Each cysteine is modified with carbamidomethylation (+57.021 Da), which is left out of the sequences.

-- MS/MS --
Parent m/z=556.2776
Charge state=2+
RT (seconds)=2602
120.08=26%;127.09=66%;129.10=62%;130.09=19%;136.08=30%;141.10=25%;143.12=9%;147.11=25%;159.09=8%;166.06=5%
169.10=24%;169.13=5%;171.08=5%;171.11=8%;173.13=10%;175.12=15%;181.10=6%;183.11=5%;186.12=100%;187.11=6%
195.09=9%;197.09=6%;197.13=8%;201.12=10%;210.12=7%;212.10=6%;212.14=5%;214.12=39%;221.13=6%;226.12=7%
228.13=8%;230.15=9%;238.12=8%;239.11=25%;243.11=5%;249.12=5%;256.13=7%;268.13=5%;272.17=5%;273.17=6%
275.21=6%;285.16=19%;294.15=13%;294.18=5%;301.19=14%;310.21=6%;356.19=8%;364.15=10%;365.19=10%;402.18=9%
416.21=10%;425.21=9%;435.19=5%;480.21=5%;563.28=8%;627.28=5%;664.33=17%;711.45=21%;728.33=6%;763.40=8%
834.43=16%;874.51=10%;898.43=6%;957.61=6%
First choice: NVAVTFDAM[Oxidation]K
Confidence: very strong, 99%
Molecular formula: C48H78N12O16S
Calculated mass: 1110.5379 Da
Intensity explained: 51%
Backbone bonds with an ion: 8 of 9
Measured neutral mass: 1110.541 Da
Peak identities: 147.11 -> y1, 294.15 -> y2, 365.19 -> y3, 480.21 -> y4, 627.28 -> y5, 728.33 -> y6, 898.43 -> y8, 214.12 -> b2, 285.16 -> b3, 129.10 -> y1-H2O, 130.09 -> y1-NH3, 230.15 -> y2-CH4SO, 301.19 -> y3-CH4SO, 416.21 -> y4-CH4SO, 563.28 -> y5-CH4SO, 664.33 -> y6-CH4SO, 763.40 -> y7-CH4SO, 834.43 -> y8-CH4SO, 197.09 -> b2-NH3, 268.13 -> b3-NH3, 186.12 -> a2, 364.15 -> internal-TFD, 435.19 -> internal-TFDA, 120.08 -> imm(F)

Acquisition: The sample was obtained from Treponema denticola ATCC 35405. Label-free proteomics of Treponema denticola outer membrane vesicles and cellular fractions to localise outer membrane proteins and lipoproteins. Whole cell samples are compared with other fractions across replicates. Sample details: strain: ATCC 35405. The protease used was trypsin. Acquired on Q Exactive.